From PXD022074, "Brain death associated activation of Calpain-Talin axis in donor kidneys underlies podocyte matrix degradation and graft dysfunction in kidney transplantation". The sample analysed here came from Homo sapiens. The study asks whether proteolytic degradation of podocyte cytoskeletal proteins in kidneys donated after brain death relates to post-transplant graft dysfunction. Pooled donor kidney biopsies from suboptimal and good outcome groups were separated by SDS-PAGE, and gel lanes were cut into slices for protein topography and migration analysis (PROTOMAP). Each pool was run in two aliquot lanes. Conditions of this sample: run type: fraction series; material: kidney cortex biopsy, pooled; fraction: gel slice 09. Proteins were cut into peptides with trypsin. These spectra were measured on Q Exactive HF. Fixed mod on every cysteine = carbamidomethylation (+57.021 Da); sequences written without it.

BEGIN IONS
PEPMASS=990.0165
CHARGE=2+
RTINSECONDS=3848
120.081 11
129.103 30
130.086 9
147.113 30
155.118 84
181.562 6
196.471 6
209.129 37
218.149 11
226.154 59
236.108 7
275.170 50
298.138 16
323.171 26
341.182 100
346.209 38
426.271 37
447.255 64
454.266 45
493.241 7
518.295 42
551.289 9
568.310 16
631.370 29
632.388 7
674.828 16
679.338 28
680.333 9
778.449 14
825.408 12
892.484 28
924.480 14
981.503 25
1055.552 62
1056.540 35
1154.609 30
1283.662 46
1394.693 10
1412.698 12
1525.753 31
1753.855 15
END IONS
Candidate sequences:
1) [+26.0157]-AKDINQEVYNFLATAGAK | 0.75
2) something unlisted | 0.25
Observed mass: 1978.018 Da
Annotation: {"immonium F": 120.08, "y1-H2O": 129.10, "y1-NH3": 130.09, "y1": 147.11, "b2-NH3": 209.13, "y2": 218.15, "b2": 226.15, "y3": 275.17, "b3-H2O": 323.17, "b3": 341.18, "y4": 346.21, "a4": 426.27, "y5": 447.26, "b4": 454.27, "y6": 518.30, "b5-NH3": 551.29, "b5": 568.31, "y7": 631.37, "b11²⁺": 674.83, "b6-NH3": 679.34, "y8": 778.45, "b7": 825.41, "y9": 892.48, "b8": 924.48, "prec-NH3²⁺": 981.50, "y10": 1055.55, "y11": 1154.61, "y12": 1283.66, "y13-NH3": 1394.69, "y14": 1525.75, "y16": 1753.86}